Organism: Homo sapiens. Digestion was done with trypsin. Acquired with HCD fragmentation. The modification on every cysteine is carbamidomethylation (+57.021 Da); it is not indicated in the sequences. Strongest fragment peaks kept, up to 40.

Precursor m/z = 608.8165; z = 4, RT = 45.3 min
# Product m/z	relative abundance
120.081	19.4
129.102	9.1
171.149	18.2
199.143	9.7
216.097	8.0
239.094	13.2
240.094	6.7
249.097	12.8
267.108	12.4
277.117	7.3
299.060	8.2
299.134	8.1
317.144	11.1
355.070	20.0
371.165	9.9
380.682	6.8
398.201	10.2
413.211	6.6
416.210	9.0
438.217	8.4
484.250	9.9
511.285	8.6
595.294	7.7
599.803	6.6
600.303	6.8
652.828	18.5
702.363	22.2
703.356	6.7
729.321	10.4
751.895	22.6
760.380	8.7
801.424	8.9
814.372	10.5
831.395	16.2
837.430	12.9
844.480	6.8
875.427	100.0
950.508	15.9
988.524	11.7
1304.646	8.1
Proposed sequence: INNAAFEAVVVTNTIPQEDKMK
Estimated confidence: 90%
Mods: none
Chemical formula: C106H174N28O35S
Precursor mass error: -2.0 ppm
Taxon: Homo sapiens
Precursor neutral mass: 2431.237 Da
Stretches of unproven order: I1-A4, F6-A8, T12-I15, P16-K22
Peak annotations:
y7	875.427
y13²⁺	751.895
y12²⁺	702.363
imm F	120.081
y11²⁺	652.828
int. VV-CO	171.149
b8	831.395
int. TNT	317.144
b8-NH3	814.372
int. PQEDKM	729.321
int. NNAA	371.165
b5	484.250
int. VV	199.143
y1-H2O	129.102
int. VTNT	416.210
y14²⁺	801.424
y7²⁺	438.217
int. TNT-H2O	299.134
y11	1304.646
int. TN	216.097
int. FE	277.117
y6-H2O²⁺	380.682
b4	413.211